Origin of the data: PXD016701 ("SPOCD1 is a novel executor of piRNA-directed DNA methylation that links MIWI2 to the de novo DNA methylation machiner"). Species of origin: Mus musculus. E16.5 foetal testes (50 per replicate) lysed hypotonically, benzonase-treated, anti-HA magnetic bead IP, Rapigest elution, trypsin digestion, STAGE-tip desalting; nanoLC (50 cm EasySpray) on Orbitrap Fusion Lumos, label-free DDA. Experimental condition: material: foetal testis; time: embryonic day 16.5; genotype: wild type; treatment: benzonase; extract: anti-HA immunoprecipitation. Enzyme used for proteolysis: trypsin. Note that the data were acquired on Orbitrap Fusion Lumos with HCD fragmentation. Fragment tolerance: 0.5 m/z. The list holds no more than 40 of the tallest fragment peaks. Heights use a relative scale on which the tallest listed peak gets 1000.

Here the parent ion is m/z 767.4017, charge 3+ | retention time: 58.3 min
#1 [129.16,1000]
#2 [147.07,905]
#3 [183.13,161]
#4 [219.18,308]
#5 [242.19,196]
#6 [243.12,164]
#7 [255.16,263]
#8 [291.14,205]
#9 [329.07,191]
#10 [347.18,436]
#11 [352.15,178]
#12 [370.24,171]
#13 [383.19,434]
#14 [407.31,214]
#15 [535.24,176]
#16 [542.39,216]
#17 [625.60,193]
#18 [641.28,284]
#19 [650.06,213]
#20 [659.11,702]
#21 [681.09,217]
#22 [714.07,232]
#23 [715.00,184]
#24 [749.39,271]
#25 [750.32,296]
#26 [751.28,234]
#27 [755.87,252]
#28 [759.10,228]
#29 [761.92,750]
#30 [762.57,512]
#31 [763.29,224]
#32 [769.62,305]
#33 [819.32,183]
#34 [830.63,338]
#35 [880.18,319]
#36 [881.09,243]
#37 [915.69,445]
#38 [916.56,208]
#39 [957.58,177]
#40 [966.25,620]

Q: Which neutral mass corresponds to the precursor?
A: 2299.183 Da, calculated as (m/z − 1.00728) × 3.

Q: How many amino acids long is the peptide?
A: Residues: 20.

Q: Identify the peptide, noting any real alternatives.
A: KLQTAVSQQPNKDVVEQMEK
Probability correct: 99%
Alternative assignments: none in contention

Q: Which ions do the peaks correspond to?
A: y1 = 147.07 | y4 = 535.24 | y6 = 763.29 | y11²⁺ = 659.11 | y14²⁺ = 830.63 | y15²⁺ = 880.18 | y16²⁺ = 915.69 | y17²⁺ = 966.25 | b2 = 242.19 | b3 = 370.24 | b5 = 542.39 | b6 = 641.28 | b14²⁺ = 769.62 | b15²⁺ = 819.32 | y1-H2O = 129.16 | b3-H2O = 352.15 | y3 or y10³⁺ = 407.31

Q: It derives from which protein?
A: Kinectin (Ktn1, Q61595), residues 719 to 738.